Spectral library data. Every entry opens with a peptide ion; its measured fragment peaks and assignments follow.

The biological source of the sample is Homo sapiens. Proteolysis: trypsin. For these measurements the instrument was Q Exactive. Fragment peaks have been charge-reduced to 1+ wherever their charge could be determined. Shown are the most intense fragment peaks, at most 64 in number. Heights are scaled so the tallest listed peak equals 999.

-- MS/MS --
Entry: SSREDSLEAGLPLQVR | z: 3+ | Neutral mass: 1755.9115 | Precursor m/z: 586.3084
peak, Product m/z, Intensity, ion
1, 121.084, 69, 
2, 129.066, 104, 
3, 129.102, 285, 
4, 130.065, 130, 
5, 130.086, 144, 
6, 136.076, 341, 
7, 143.118, 142, 
8, 147.113, 168, 
9, 155.081, 64, 
10, 159.091, 130, 
11, 175.119, 172, y1+
12, 183.149, 45, 
13, 185.165, 315, 
14, 199.180, 42, 
15, 200.103, 200, 
16, 201.123, 34, 
17, 213.160, 73, 
18, 217.097, 44, 
19, 218.149, 36, 
20, 226.118, 76, 
21, 227.102, 41, 
22, 242.150, 37, internal AGL
23, 249.158, 37, 
24, 252.108, 42, 
25, 262.119, 45, 
26, 271.141, 123, 
27, 297.156, 90, 
28, 315.163, 93, 
29, 339.205, 40, internal PLQ
30, 342.177, 45, 
31, 371.203, 32, 
32, 374.186, 44, 
33, 399.198, 85, 
34, 402.249, 32, y3+
35, 406.207, 39, 
36, 415.130, 32, 
37, 452.223, 34, 
38, 469.250, 90, 
39, 470.240, 96, 
40, 505.255, 39, 
41, 514.295, 41, 
42, 529.760, 43, 
43, 541.274, 60, 
44, 562.273, 313, 
45, 568.317, 73, 
46, 575.245, 37, b5+
47, 612.383, 999, y5+
48, 633.311, 266, 
49, 662.276, 45, b6+
50, 669.328, 32, b13-H2O++
51, 686.324, 91, 
52, 697.365, 79, 
53, 704.346, 355, 
54, 740.379, 195, 
55, 775.364, 73, b7+
56, 782.488, 90, y7+
57, 853.514, 95, y8+
58, 874.458, 125, 
59, 904.400, 87, b8+
60, 939.465, 107, 
61, 959.444, 350, 
62, 1032.462, 353, b10+
63, 1058.509, 73, 
64, 1171.620, 508, 
Confidence: 0.99